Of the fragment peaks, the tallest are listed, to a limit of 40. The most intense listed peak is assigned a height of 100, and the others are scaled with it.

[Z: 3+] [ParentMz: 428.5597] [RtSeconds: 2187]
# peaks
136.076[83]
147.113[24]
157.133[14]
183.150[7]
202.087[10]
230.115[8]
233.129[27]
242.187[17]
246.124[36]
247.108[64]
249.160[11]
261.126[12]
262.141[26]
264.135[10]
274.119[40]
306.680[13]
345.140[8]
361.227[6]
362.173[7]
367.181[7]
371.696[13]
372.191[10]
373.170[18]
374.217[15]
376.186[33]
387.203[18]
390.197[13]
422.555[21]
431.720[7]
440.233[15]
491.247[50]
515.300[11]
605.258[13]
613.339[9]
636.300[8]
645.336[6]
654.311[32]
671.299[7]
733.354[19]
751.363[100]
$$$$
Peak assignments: 147.113 is y1 +K; 262.141 is y2 +D; 390.197 is y3 +Q; 491.247 is y4 +T; 246.124 is y4 2+; 654.311 is y5 +Y; 751.363 is y6 +P; 376.186 is y6 2+; 440.233 is y7 2+ +K; 372.191 is y3-H2O; 373.170 is y3-NH3; 636.300 is y5-H2O; 733.354 is y6-H2O; 367.181 is y6-H2O 2+; 431.720 is y7-NH3 2+; 274.119 is b2-H2O; 387.203 is b3-H2O; 515.300 is b4-H2O; 613.339 is b5-NH3; 306.680 is b5-H2O 2+; 264.135 is a2; 422.555 is precursor-H2O 3+; 230.115 is int. TQ; 233.129 is int. PY-CO; 242.187 is int. LK; 261.126 is int. PY; 345.140 is int. TQD; 362.173 is int. PYT; 605.258 is int. PYTQD; 136.076 is imm(Y)
Top hit: QYLKPYTQDK, probability 99%
Precursor error: +1.2 ppm; Intensity explained: 82%; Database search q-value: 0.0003; Measured neutral mass: 1282.657 Da

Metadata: The sample is from Bombyx mori. Sample details: material: whole animal; time: pupa, day 3 post-pupation; stage: pupa. Digested with trypsin. The mass spectrometer used was Orbitrap Exploris 480, with HCD as the fragmentation method.